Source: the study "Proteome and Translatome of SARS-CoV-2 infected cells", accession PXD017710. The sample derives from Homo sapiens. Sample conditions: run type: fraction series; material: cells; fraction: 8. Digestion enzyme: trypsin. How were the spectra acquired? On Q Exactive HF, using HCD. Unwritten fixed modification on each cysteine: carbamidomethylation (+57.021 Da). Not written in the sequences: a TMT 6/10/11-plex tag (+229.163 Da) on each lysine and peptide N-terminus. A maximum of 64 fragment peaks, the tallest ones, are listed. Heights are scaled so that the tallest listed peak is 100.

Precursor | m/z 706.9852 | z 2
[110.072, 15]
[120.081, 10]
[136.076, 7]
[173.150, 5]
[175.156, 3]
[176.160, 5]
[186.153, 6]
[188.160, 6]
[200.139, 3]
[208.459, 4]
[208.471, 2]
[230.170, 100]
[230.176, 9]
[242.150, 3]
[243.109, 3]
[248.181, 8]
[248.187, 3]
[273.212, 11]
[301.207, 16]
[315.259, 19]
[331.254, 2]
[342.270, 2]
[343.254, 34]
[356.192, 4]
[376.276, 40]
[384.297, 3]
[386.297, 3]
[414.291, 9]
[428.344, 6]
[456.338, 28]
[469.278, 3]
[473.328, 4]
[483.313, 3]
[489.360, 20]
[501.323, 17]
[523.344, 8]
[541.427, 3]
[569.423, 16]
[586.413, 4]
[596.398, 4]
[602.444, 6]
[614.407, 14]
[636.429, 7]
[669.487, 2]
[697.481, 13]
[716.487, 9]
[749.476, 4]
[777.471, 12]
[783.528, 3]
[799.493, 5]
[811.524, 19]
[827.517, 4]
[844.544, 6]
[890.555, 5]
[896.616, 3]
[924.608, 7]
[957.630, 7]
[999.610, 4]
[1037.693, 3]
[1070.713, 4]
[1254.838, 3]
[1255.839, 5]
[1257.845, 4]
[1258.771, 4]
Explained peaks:
230.170,intact tag
242.150,int. IQ
243.109,int. QN
315.259,a1
343.254,b1
356.192,int. IQN
376.276,y1
428.344,a2
456.338,b2
469.278,int. LIQN
489.360,y2
541.427,a3
569.423,b3
602.444,y3
669.487,a4
697.481,b4
716.487,y4
783.528,a5
811.524,b5
827.517,y5-NH3
844.544,y5
896.616,a6
924.608,b6
957.630,y6
1037.693,b7
1070.713,y7
Best hit: ILIQNLIK (prob. 65%); ILLQNLLK (prob. 25%); LLLQNILK (prob. 10%)
Leucine and isoleucine cannot be told apart here.
Measured neutral mass: 1411.956 Da